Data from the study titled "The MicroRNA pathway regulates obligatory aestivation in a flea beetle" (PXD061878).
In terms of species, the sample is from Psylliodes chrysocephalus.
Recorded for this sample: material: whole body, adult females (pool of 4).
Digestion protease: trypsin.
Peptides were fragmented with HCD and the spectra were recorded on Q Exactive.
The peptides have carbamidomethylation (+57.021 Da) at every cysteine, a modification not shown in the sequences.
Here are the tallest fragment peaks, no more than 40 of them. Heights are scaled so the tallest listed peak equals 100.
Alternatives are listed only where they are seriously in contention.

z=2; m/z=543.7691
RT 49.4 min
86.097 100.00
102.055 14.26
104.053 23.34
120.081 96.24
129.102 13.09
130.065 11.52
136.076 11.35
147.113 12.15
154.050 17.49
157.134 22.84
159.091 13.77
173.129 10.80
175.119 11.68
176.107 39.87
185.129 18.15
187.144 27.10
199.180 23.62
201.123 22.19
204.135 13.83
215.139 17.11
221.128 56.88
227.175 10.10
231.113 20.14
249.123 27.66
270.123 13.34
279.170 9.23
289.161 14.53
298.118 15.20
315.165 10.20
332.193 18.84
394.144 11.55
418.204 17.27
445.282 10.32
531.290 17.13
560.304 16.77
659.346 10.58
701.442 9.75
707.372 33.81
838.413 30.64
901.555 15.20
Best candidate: FTMFDIQGK, 99%
Calculated mass: 1085.5216 Da; Precursor error: +1.9 ppm; Intensity explained: 56%; Bond coverage: 7 of 8; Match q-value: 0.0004; Protein: Cubilin (PSYICH_LOCUS4490, A0A9P0G9V9); Position in protein: 3662-3670; Protein's organism: Psylliodes chrysocephalus; Observed mass: 1085.524 Da; Residues whose order the peaks leave open: F1-T2
Interpreted peaks:
147.113: y1
204.135: y2
332.193: y3
445.282: y4
560.304: y5
707.372: y6
838.413: y7
249.123: b2
129.102: y1-H2O
315.165: y3-NH3
231.113: b2-H2O
221.128: a2
394.144: int. MFD
86.097: imm(L/I)
104.053: imm(M)
120.081: imm(F)